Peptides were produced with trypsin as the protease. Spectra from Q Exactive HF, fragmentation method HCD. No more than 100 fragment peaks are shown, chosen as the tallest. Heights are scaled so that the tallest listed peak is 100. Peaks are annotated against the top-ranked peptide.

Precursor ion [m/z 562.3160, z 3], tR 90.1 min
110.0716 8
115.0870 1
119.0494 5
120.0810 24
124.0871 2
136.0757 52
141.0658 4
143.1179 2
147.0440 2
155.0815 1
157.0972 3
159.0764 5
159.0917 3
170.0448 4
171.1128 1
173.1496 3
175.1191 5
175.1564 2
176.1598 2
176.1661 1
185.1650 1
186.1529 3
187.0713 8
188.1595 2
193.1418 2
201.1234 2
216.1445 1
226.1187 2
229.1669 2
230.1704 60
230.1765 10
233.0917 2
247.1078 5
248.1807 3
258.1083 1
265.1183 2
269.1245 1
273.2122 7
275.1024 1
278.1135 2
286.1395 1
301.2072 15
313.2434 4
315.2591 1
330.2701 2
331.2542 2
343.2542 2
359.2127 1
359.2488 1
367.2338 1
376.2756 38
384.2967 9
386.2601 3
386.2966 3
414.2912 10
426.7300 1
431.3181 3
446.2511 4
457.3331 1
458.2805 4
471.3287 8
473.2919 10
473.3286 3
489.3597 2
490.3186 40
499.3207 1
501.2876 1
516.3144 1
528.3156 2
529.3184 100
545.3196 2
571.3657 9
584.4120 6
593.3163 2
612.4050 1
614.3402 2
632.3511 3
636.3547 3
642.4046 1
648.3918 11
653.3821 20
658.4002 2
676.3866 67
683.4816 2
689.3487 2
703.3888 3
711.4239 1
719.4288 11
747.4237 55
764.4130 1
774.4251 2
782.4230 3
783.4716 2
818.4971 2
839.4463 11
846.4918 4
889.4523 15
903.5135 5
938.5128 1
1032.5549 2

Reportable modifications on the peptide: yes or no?
Yes; a TMT 6/10/11-plex tag on the N-terminus and a TMT 6/10/11-plex tag on K11.

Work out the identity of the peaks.
529.3184 [b(3)], 676.3866 [b(4)], 230.1704 [tag ion], 747.4237 [b(5)], 136.0757 [imm. Y], 490.3186 [y(2)], 376.2756 [y(1)], 120.0810 [imm. F], 653.3821 [y(3)], 301.2072 [b(1)], 839.4463 [y(5)], 648.3918 [a(4)], 719.4288 [a(5)], 414.2912 [b(2)], 473.2919 [y(2)-17], 187.0713 [int GE], 273.2122 [a(1)], 903.5135 [b(7)], 159.0764 [int GE-28], 846.4918 [b(6)], 782.4230 [y(4)], 157.0972 [int VG], 386.2966 [a(2)], 636.3547 [y(3)-17], 143.1179 [int AV-28], 1032.5549 [b(8)], 818.4971 [a(6)], 278.1135 [int YN], 938.5128 [y(6)], 286.1395 [int VGE], 764.4130 [y(4)-18], 171.1128 [int AV], 359.2488 [y(1)-17]

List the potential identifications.
#1 [TMT6plex]-ALDFAVGEYNK[TMT6plex] (0.99)

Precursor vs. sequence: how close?
The calculated m/z comes out at 562.3152, for an error of +1.4 ppm.

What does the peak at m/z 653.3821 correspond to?
The ion at m/z 653.3821 is y(3), corresponding to the last 3 residues (YNK), charge 1+.